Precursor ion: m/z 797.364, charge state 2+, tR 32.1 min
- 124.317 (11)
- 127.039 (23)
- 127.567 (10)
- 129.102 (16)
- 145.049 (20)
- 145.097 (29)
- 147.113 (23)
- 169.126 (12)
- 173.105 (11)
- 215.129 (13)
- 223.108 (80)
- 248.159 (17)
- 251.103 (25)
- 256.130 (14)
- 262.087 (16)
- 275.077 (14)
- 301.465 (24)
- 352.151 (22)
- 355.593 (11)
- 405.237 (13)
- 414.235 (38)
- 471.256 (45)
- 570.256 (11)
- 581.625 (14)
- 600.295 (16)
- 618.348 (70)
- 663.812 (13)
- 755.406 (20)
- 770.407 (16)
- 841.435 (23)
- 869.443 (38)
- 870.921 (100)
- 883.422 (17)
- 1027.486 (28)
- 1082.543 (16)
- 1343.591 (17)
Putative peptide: SYTC[Carbamidomethyl]NVNHPATTTK
P(correct): 90%
Mods: carbamidomethylation on C4
Calculated monoisotopic mass: 1592.7253 Da
Share of listed intensity explained: 37%
Bonds covered: 7 of 13
Neutral mass: 1592.713 Da
Peak identities:
- 124.317 (11) unassigned
- 127.039 (23) unassigned
- 127.567 (10) unassigned
- 129.102 (16) y(1)-H2O
- 145.049 (20) unassigned
- 145.097 (29) unassigned
- 147.113 (23) y(1)
- 169.126 (12) unassigned
- 173.105 (11) unassigned
- 215.129 (13) unassigned
- 223.108 (80) a(2)
- 248.159 (17) y(2)
- 251.103 (25) b(2)
- 256.130 (14) unassigned
- 262.087 (16) unassigned
- 275.077 (14) unassigned
- 301.465 (24) unassigned
- 352.151 (22) b(3)
- 355.593 (11) unassigned
- 405.237 (13) unassigned
- 414.235 (38) unassigned
- 471.256 (45) unassigned
- 570.256 (11) unassigned
- 581.625 (14) unassigned
- 600.295 (16) unassigned
- 618.348 (70) y(6)
- 663.812 (13) y(12)-NH3^2
- 755.406 (20) y(7)
- 770.407 (16) unassigned
- 841.435 (23) unassigned
- 869.443 (38) y(8)
- 870.921 (100) unassigned
- 883.422 (17) unassigned
- 1027.486 (28) unassigned
- 1082.543 (16) unassigned
- 1343.591 (17) unassigned

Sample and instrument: Sample: Sus scrofa domesticus. The peptides come from proteins digested with trypsin. Fragmentation by HCD; spectra measured on Q Exactive HF.